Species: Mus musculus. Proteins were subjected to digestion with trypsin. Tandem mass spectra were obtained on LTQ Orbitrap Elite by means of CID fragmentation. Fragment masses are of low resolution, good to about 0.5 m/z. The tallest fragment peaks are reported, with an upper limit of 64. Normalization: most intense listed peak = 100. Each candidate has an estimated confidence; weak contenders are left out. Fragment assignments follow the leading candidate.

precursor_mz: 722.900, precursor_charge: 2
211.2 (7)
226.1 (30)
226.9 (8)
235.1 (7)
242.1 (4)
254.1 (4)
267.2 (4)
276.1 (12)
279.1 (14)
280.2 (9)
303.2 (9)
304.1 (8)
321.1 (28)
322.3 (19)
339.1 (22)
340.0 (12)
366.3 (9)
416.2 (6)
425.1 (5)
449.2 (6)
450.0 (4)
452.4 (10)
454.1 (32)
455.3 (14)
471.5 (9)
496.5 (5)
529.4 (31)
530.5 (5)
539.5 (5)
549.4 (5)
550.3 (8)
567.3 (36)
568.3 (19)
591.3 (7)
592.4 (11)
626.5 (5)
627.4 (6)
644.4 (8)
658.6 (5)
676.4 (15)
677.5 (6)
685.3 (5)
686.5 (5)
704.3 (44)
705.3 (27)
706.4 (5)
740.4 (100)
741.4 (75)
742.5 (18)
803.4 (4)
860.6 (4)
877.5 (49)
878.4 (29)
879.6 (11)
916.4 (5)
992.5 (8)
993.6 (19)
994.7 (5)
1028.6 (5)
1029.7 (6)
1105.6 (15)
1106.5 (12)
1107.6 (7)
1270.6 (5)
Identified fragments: 303.2 [y2]; 416.2 [y3]; 529.4 [y4]; 644.4 [y5]; 741.4 [y6]; 878.4 [y7]; 993.6 [y8]; 211.2 [b2]; 339.1 [b3]; 452.4 [b4]; 567.3 [b5]; 704.3 [b6]; 916.4 [b8]; 1270.6 [b11]; 321.1 [b3-H2O]; 549.4 [b5-H2O]; 550.3 [b5-NH3]; 676.4 [a6]; 530.5 [y4 isotope]; 742.5 [y6 isotope]; 879.6 [y7 isotope]; 994.7 [y8 isotope]
Putative peptide: LPQLDHPN(deam)LIQR - almost certain, 98%
Mods: deamidation on N8 | Calculated monoisotopic mass: 1443.7834 Da | Backbone bonds with an ion: 10 of 11 | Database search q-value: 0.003 | Protein: Ciliary microtubule inner protein 2A (Cimip2a, Q9D4K5) | Residues: 204-215 | Neutral mass: 1443.785 Da | Residues the ladder does not order: L1-P2